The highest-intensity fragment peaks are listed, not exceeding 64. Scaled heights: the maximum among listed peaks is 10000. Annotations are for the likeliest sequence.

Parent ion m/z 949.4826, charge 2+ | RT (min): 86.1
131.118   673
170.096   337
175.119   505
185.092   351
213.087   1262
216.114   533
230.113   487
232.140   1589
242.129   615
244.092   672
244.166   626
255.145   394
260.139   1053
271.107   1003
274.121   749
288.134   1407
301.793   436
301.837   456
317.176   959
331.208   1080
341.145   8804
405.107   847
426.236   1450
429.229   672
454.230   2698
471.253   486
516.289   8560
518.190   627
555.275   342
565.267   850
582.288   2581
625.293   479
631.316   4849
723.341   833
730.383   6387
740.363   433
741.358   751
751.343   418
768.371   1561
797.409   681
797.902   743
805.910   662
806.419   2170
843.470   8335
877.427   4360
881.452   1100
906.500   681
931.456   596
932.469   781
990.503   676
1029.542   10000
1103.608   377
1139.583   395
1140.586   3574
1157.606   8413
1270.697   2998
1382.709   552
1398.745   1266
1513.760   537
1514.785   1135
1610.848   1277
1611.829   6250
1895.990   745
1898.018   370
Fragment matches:
y9	1029.542
internal-PDQ	341.145
y5	516.289
y10	1157.606
y8	843.470
y7	730.383
y6	631.316
y10-NH3	1140.586
y11	1270.697
internal-PDQI	454.230
internal-PDQIQ	582.288
y2	232.140
internal-PDQIQW	768.371
b2	288.134
y14	1610.848
y12	1398.745
internal-PD	213.087
y3	331.208
a2	260.139
b6-H2O	723.341
b6	741.358
y14-NH3++	797.409
internal-DQ	244.092
y14++	805.910
y13	1513.760
y1	175.119
y10-H2O	1139.583
internal-PD-CO	185.092
Shortlist:
1. WTPDQIQWLVDGQVGR (prob. 99%)
Modifications: none | Bond coverage: 13 of 15 | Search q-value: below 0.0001 | Source protein: Crh-like protein (SMACR_02041, A0A8S8ZWP6) | Position in protein: 212-227 | Neutral mass: 1896.951 Da | Stretches of unproven order: W1-T2, G12-Q13

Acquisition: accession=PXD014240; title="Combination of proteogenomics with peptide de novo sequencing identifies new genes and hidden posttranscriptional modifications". Sample source (organism): Sordaria macrospora. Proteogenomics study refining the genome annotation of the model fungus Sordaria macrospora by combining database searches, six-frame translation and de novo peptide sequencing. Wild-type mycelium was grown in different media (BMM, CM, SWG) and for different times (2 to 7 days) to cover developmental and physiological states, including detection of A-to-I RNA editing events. Sample conditions: strain: R19027 (wild type); genotype: wild type; genome: PRJNA391581; material: mycelium; time: 7 days; medium: BMM liquid medium; method: trypsin digestion, pH 8. The peptides result from digestion with trypsin.